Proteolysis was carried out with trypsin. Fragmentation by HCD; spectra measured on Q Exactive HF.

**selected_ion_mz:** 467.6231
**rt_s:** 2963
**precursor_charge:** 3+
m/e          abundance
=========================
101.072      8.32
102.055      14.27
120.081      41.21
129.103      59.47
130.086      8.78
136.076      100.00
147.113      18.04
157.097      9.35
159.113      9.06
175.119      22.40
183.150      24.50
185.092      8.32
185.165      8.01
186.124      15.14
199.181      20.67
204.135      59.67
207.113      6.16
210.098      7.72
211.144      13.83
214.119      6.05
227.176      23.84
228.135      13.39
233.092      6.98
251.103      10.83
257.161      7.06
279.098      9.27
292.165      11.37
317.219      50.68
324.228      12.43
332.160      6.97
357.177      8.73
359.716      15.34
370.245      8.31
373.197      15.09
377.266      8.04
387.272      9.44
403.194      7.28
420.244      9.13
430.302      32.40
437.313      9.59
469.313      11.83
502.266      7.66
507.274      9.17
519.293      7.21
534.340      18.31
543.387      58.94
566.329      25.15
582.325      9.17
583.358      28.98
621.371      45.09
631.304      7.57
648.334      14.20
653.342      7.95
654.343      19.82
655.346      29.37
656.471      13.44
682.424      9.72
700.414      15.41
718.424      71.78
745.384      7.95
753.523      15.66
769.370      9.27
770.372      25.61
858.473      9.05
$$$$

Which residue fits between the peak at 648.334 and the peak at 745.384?
Taking the difference yields 97.050, in agreement with proline (P), residue mass 97.053.

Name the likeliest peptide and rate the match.
YKVQEPILLLGK, 99%

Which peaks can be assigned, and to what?
Imm-Q	101.07
Imm-E	102.06
y1-H2O	129.10
y1-NH3	130.09
Imm-Y	136.08
y1	147.11
y3++	159.11
y2-H2O	186.12
y2	204.14
b2	292.17
y3	317.22
PIL internal	324.23
VQE internal	357.18
b6++	373.20
y7++	377.27
y4	430.30
PILL internal	437.31
b4-NH3	502.27
b4	519.29
y5	543.39
b5-NH3	631.30
b5	648.33
y6	656.47
b6	745.38
y7	753.52
b7	858.47

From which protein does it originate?
Small ribosomal subunit protein uS9 (LOC116306822, A0A6P8J007, Actinia tenebrosa), residues 63 to 74.

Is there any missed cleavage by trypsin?
Missed cleavage count: 1; located after K2.